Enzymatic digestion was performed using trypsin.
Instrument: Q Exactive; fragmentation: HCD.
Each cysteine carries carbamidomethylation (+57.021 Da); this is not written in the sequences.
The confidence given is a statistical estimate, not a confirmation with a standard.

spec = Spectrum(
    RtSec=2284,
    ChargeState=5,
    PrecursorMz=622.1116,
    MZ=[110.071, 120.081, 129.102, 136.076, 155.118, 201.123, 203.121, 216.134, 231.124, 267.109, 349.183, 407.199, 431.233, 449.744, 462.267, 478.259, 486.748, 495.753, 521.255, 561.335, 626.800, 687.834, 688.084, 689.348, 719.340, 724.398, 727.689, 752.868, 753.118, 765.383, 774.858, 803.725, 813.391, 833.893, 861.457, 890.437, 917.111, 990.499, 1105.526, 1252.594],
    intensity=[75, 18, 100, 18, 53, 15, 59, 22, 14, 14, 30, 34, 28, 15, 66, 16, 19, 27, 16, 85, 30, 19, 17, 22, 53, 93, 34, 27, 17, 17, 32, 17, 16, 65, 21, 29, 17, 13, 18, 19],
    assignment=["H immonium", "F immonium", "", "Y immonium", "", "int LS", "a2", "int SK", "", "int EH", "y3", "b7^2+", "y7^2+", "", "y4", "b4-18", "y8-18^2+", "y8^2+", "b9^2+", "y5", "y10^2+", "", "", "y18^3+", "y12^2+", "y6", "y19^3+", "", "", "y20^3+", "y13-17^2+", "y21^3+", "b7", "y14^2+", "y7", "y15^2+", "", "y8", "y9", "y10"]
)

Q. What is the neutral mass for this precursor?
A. From (m/z − 1.00728) × 5 we get 3105.522 Da.

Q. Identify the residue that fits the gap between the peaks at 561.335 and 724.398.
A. gap=163.063; residue=tyrosine (Y); residue mass=163.063

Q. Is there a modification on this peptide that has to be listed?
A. Modifications to report: none.

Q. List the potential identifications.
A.
- VMKHTTDLDASKITQGQFDEHYVLSSR 99%

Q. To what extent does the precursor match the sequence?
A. The deviation from the calculated m/z of 622.1111 is +0.9 ppm.

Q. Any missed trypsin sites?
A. Yes, 2; the enzyme did not cut after K3 and K12.